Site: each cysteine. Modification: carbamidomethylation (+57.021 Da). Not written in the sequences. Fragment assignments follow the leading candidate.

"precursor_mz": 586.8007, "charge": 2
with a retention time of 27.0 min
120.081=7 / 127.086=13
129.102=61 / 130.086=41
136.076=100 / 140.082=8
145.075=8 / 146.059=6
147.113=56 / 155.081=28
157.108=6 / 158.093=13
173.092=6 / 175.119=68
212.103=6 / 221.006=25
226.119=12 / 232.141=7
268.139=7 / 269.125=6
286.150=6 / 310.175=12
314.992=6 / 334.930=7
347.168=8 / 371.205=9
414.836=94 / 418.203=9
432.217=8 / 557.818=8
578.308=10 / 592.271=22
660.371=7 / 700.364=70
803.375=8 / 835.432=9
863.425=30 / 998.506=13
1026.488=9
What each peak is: y1 +K (147.113), y2 +Y (310.175), b3 +RVD (371.205), b6 +SIE (700.364), b7 +Y (863.425), b7^2 (432.217), b8 +Y (1026.488), y1-H2O (129.102), y1-NH3 (130.086), a7 (835.432), Imm-Y (136.076)
Sequences that fit:
1. RVDSIEYYK (confidence 0.95)
PTMs: none
Formula: C53H81N13O17
Calculated monoisotopic mass: 1171.5873 Da
Precursor error: -0.4 ppm
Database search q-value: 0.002
Observed mass: 1171.587 Da

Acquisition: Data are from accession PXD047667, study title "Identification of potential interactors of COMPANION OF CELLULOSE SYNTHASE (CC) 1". Sample from Arabidopsis thaliana. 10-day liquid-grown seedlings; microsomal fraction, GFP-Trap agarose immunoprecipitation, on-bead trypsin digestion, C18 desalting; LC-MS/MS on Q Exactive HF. Sample conditions: material: seedlings; time: 10 days growth; medium: liquid half-strength Murashige and Skoog with 1% sucrose; extract: microsomal fraction, anti-GFP immunoprecipitation. Digest: trypsin. Fragmentation: HCD; instrument: Q Exactive HF.